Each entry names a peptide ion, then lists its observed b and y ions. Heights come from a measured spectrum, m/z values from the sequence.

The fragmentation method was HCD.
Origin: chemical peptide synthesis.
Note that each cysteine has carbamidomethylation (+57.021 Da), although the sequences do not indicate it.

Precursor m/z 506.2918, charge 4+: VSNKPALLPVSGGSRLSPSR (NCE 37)
m/z: 175.119 | I: 89 y1
m/z: 187.108 | I: 30 b2
m/z: 299.171 | I: 13 b6^2+
m/z: 301.151 | I: 8 b3
m/z: 359.204 | I: 26 y3
m/z: 400.555 | I: 68 y12^3+
m/z: 429.246 | I: 24 b4
m/z: 430.241 | I: 16 y8^2+
m/z: 446.236 | I: 29 y4
m/z: 458.752 | I: 68 y9^2+
m/z: 502.268 | I: 570 y10^2+
m/z: 551.802 | I: 324 y11^2+
m/z: 555.321 | I: 16 b17^3+
m/z: 559.320 | I: 44 y5
m/z: 597.336 | I: 51 b6
m/z: 600.328 | I: 999 y12^2+
m/z: 656.870 | I: 44 y13^2+
m/z: 710.420 | I: 213 b7
m/z: 713.412 | I: 10 y14^2+
m/z: 748.931 | I: 10 y15^2+
m/z: 797.457 | I: 84 y16^2+
m/z: 823.504 | I: 48 b8
m/z: 1003.528 | I: 7 y10

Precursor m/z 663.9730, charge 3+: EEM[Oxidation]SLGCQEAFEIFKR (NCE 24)
m/z: 175.119 | I: 16 y1
m/z: 259.092 | I: 33 b2
m/z: 282.187 | I: 5 y4^2+
m/z: 303.214 | I: 8 y2
m/z: 346.708 | I: 7 y5^2+
m/z: 406.128 | I: 16 b3
m/z: 420.242 | I: 15 y6^2+
m/z: 450.282 | I: 23 y3
m/z: 455.761 | I: 18 y7^2+
m/z: 493.160 | I: 6 b4
m/z: 520.282 | I: 15 y8^2+
m/z: 563.366 | I: 14 y4
m/z: 584.311 | I: 37 y9^2+
m/z: 606.244 | I: 9 b5
m/z: 663.265 | I: 3 b6
m/z: 692.409 | I: 24 y5
m/z: 692.838 | I: 999 y11^2+
m/z: 749.380 | I: 155 y12^2+
m/z: 792.896 | I: 254 y13^2+
m/z: 823.296 | I: 3 b7
m/z: 839.477 | I: 23 y6
m/z: 866.413 | I: 83 y14^2+
m/z: 910.515 | I: 24 y7
m/z: 930.935 | I: 2 y15^2+
m/z: 1039.557 | I: 12 y8
m/z: 1167.616 | I: 7 y9

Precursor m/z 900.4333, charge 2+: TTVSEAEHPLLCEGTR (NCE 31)
m/z: 175.119 | I: 22 y1
m/z: 203.103 | I: 84 b2
m/z: 276.167 | I: 9 y2
m/z: 302.171 | I: 20 b3
m/z: 333.188 | I: 80 y3
m/z: 389.203 | I: 24 b4
m/z: 462.231 | I: 32 y4
m/z: 473.245 | I: 26 y8^2+
m/z: 518.246 | I: 17 b5
m/z: 533.264 | I: 8 b10^2+
m/z: 541.774 | I: 73 y9^2+
m/z: 589.283 | I: 23 b6
m/z: 622.261 | I: 88 y5
m/z: 641.814 | I: 44 y11^2+
m/z: 706.335 | I: 36 y12^2+
m/z: 718.325 | I: 30 b7
m/z: 735.345 | I: 73 y6
m/z: 749.851 | I: 141 y13^2+
m/z: 799.386 | I: 85 y14^2+
m/z: 848.429 | I: 49 y7
m/z: 849.909 | I: 46 y15^2+
m/z: 855.384 | I: 143 b8
m/z: 945.482 | I: 999 y8
m/z: 952.437 | I: 13 b9
m/z: 1065.521 | I: 33 b10
m/z: 1082.541 | I: 310 y9
m/z: 1178.605 | I: 27 b11
m/z: 1211.584 | I: 153 y10
m/z: 1282.621 | I: 150 y11
m/z: 1338.636 | I: 8 b12
m/z: 1411.663 | I: 59 y12
m/z: 1467.678 | I: 23 b13
m/z: 1498.695 | I: 137 y13
m/z: 1524.700 | I: 8 b14
m/z: 1597.764 | I: 24 y14

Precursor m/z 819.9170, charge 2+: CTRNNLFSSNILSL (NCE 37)
m/z: 132.102 | I: 132 y1
m/z: 219.134 | I: 435 y2
m/z: 262.086 | I: 34 b2
m/z: 332.218 | I: 49 y3
m/z: 418.187 | I: 122 b3
m/z: 453.716 | I: 153 b7^2+
m/z: 497.232 | I: 137 b8^2+
m/z: 532.230 | I: 114 b4
m/z: 540.748 | I: 17 b9^2+
m/z: 597.770 | I: 43 b10^2+
m/z: 646.273 | I: 354 b5
m/z: 654.312 | I: 187 b11^2+
m/z: 759.357 | I: 865 b6
m/z: 906.425 | I: 683 b7
m/z: 993.457 | I: 211 b8
m/z: 1080.489 | I: 193 b9
m/z: 1194.532 | I: 999 b10
m/z: 1307.616 | I: 136 b11
m/z: 1420.700 | I: 33 b12

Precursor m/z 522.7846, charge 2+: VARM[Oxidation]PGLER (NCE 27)
m/z: 171.113 | I: 116 b2
m/z: 175.119 | I: 999 y1
m/z: 327.214 | I: 284 b3
m/z: 435.729 | I: 74 b8^2+
m/z: 437.732 | I: 115 y7^2+
m/z: 473.250 | I: 77 y8^2+
m/z: 474.249 | I: 298 b4
m/z: 571.320 | I: 504 y5
m/z: 718.355 | I: 314 y6
m/z: 741.408 | I: 145 b7
m/z: 870.450 | I: 759 b8

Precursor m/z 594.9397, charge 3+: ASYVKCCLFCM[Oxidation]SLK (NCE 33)
m/z: 147.113 | I: 359 y1
m/z: 159.076 | I: 593 b2
m/z: 260.197 | I: 116 y2
m/z: 322.140 | I: 149 b3
m/z: 327.651 | I: 55 y5^2+
m/z: 347.229 | I: 223 y3
m/z: 401.185 | I: 106 y6^2+
m/z: 494.264 | I: 238 y4
m/z: 549.303 | I: 47 b5
m/z: 617.758 | I: 81 y9^2+
m/z: 654.295 | I: 762 y5
m/z: 681.805 | I: 786 y10^2+
m/z: 709.334 | I: 138 b6
m/z: 731.340 | I: 441 y11^2+
m/z: 801.363 | I: 999 y6
m/z: 812.871 | I: 311 y12^2+
m/z: 856.387 | I: 184 y13^2+
m/z: 869.364 | I: 231 b7
m/z: 914.447 | I: 204 y7
m/z: 982.448 | I: 65 b8
m/z: 1074.478 | I: 218 y8
m/z: 1234.509 | I: 359 y9
m/z: 1362.604 | I: 100 y10